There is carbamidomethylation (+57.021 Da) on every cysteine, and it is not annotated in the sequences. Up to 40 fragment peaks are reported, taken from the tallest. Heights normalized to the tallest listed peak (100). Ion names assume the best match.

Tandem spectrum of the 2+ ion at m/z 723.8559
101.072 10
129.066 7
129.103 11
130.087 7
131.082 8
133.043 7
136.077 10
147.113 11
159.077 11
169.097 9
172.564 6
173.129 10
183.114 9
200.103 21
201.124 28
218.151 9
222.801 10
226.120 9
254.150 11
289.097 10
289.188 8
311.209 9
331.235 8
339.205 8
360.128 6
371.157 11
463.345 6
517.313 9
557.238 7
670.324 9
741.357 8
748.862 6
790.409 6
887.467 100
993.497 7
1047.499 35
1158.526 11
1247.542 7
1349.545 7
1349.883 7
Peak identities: 101.072 Q immonium, 129.103 y_1-H2O, 130.087 y_1-NH3, 131.082 internal SA-CO, 133.043 C(cam) immonium, 147.113 y_1, 159.077 internal SA, 173.129 a_2, 183.114 b_2-H2O, 200.103 internal AQ, 201.124 b_2, 218.151 y_2, 254.150 b_3-H2O, 289.097 internal QC, 331.235 y_3, 371.157 internal PSGE, 517.313 y_4, 557.238 internal PSGEW, 670.324 internal PSGEWL, 790.409 y_7, 887.467 y_8, 1047.499 y_9, 1158.526 y_10-NH3
Peptide call: ISAQCPSGEWLAK
ID confidence: 99%
PTMs: only the fixed ones
Chemical formula: C63H99N17O20S
Share of listed intensity explained: 74%
Cleavages seen: 8 of 12
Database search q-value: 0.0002
Source protein: AB hydrolase-1 domain-containing protein (SMACR_09322, A0A8S8ZMF7)
Protein positions: 372-384
Order not fixed by the main ion series: I1-S2, A3-Q4, S7-E9

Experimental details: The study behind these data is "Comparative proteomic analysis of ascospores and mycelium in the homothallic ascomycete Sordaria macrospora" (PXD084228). Sample: Sordaria macrospora. Sample conditions: genotype: wild type; medium: SWG medium. The protease used was trypsin. Tandem mass spectra were obtained on Q Exactive HF by means of HCD fragmentation.